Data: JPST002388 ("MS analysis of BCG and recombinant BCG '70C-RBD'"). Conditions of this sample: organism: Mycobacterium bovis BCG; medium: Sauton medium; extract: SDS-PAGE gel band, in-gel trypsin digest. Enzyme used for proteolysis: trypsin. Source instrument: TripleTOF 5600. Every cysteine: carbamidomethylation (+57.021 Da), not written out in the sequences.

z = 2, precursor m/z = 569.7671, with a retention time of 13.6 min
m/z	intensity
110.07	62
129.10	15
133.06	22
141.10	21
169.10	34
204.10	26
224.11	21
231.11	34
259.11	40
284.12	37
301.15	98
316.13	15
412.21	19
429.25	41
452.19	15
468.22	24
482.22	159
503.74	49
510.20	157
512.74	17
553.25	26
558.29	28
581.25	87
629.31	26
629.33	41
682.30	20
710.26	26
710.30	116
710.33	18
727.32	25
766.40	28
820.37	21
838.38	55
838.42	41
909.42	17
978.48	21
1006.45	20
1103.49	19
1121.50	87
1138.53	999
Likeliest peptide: (-17.03)-QFGGHAEKPAN (99%)
Theoretical neutral mass: 1137.5203 Da
Precursor mass error: -0.6 ppm
Intensity explained: 86%
Bond coverage: 9 of 10
Observed mass: 1137.520 Da
Order taken from the database: Q1-F2
Marked peaks: 133.06: y1, 204.10: y2, 301.15: y3, 429.25: y4, 558.29: y5, 629.33: y6, 766.40: y7, 412.21: y8++, 259.11: b2, 316.13: b3, 510.20: b5, 581.25: b6, 710.30: b7, 838.38: b8, 468.22: b9++, 1006.45: b10, 503.74: b10++, 284.12: y3-NH3, 820.37: b8-H2O, 231.11: a2, 482.22: a5, 553.25: a6, 682.30: a7, 978.48: a10, 1138.53: parent, 110.07: imm H